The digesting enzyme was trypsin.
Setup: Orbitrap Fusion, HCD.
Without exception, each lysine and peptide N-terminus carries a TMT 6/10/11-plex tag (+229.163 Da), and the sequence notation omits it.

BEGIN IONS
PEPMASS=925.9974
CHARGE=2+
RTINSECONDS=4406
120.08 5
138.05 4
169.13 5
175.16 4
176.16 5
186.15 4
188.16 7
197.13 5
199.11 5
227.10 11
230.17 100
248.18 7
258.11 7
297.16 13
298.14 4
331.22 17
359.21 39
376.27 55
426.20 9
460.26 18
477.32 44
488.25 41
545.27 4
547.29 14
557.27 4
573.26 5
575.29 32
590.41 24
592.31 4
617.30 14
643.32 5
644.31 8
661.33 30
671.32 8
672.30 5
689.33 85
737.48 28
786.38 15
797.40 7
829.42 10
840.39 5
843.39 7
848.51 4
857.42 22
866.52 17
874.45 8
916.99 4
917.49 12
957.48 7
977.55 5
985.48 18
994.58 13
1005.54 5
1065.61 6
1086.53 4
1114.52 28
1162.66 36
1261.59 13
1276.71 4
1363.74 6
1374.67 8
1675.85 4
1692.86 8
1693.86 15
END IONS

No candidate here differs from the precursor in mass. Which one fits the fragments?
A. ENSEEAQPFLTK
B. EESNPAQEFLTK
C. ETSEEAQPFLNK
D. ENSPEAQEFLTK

Option B. Counting the matched b and y ions gives 10 for A, 20 for B, 4 for C and 14 for D.

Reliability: 0.99
Peak labels: 230.17 -> whole tag | 689.33 -> b4 | 376.27 -> y1 | 477.32 -> y2 | 488.25 -> b2 | 359.21 -> b1 | 1162.66 -> y8 | 575.29 -> b3 | 661.33 -> a4 | 737.48 -> y4 | 1114.52 -> b8 | 590.41 -> y3 | 857.42 -> b6 | 460.26 -> a2 | 985.48 -> b7 | 866.52 -> y5 | 331.22 -> a1 | 786.38 -> b5 | 547.29 -> a3 | 1261.59 -> b9 | 297.16 -> internal-PAQ | 994.58 -> y6 | 917.49 -> prec-NH3^2+ | 829.42 -> a6 | 426.20 -> internal-PAQE | 671.32 -> b4-H2O | 1374.67 -> b10 | 957.48 -> a7 | 258.11 -> internal-QE | 1363.74 -> y10 | 1065.61 -> y7 | 573.26 -> internal-PAQEF | 977.55 -> y6-NH3 | 840.39 -> b6-NH3 | 672.30 -> b4-NH3 | 120.08 -> imm(F) | 1086.53 -> a8 | 557.27 -> b3-H2O | 916.99 -> prec-H2O^2+ | 848.51 -> y5-H2O | 1276.71 -> y9